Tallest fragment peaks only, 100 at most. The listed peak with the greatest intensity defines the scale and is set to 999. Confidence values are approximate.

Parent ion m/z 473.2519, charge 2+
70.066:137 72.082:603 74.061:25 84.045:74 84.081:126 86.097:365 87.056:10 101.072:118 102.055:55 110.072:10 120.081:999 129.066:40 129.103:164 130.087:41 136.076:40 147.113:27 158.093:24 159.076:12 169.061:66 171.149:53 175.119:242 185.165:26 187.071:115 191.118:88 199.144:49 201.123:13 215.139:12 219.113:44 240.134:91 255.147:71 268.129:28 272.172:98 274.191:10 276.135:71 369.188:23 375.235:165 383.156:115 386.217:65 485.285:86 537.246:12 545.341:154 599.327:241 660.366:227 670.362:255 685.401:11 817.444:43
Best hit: GAFANVNPR - 90%
Elemental formula: C41H64N14O12; Error: +6.8 ppm; Share of listed intensity explained: 61%; Bond coverage: 7 of 8; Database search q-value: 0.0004; Species: Leishmania mexicana; Precursor neutral mass: 944.489 Da
Ion assignments: 70.07 [immonium P] | 72.08 [immonium V] | 87.06 [immonium N] | 101.07 [a2] | 120.08 [immonium F] | 129.07 [b2] | 158.09 [y1-NH3] | 175.12 [y1] | 191.12 [internal-AF-CO] | 219.11 [internal-AF] | 255.15 [y2-NH3] | 272.17 [y2] | 276.14 [b3] | 369.19 [y3-NH3] | 386.22 [y3] | 485.29 [y4] | 599.33 [y5] | 670.36 [y6] | 817.44 [y7]

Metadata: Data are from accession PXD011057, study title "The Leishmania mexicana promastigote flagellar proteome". The biological material was derived from Leishmania mexicana MHOM/GT/2001/U1103. Conditions of this sample: run type: fraction series; time: promastigote stage; material: deflagellated cell bodies; extract: detergent-soluble (1% octylglucoside supernatant); fraction: gel slice 3. Proteins were subjected to digestion with trypsin. For these measurements the instrument was Q Exactive.